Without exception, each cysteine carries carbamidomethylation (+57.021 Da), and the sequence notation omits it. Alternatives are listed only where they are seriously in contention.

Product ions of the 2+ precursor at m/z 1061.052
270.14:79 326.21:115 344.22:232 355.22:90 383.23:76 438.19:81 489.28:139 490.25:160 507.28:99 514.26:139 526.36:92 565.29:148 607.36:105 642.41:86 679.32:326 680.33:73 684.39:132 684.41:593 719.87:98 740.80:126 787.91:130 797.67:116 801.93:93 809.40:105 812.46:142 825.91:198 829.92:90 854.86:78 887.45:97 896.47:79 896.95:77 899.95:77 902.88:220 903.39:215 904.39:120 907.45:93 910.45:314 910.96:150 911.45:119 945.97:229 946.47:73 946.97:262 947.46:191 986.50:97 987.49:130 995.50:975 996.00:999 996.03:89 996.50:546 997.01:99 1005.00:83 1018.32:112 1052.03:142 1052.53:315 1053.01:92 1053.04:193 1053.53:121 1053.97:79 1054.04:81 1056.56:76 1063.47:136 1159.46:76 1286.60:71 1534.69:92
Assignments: 326.21 is b3-H2O | 344.22 is b3 | 489.28 is b4-H2O | 490.25 is b4-NH3 | 507.28 is b4 | 679.32 is b6 | 680.33 is b6 isotope | 684.41 is y7 | 809.40 is b7-NH3 | 812.46 is y8 | 910.45 is b17++ | 945.97 is b18++ | 996.00 is b19++ | 1052.53 is p-H2O++ | 1534.69 is b14
Assignment: NTKYGDFGKAVQQPDGLAVL (99%)
Modified residues: none
Molecular formula: C95H149N25O30
Monoisotopic mass: 2120.0902 Da
Intensity explained: 36%
Bond coverage: 9 of 19
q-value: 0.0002
From protein: Carbonic anhydrase 2 (CA2, P00918)
Position in protein: 124-143
Organism: Homo sapiens
Stretches of unproven order: N1-K3, G5-D6, F7-Q12, D15-L17

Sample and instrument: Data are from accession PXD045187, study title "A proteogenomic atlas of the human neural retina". Biological source: Homo sapiens. The sample: material: neural retina; clinical group: healthy (no visual impairment). Peptides were produced with chymotrypsin as the protease. Spectra from timsTOF Pro 2. Low-resolution MS/MS; allow 0.5 m/z on fragment masses.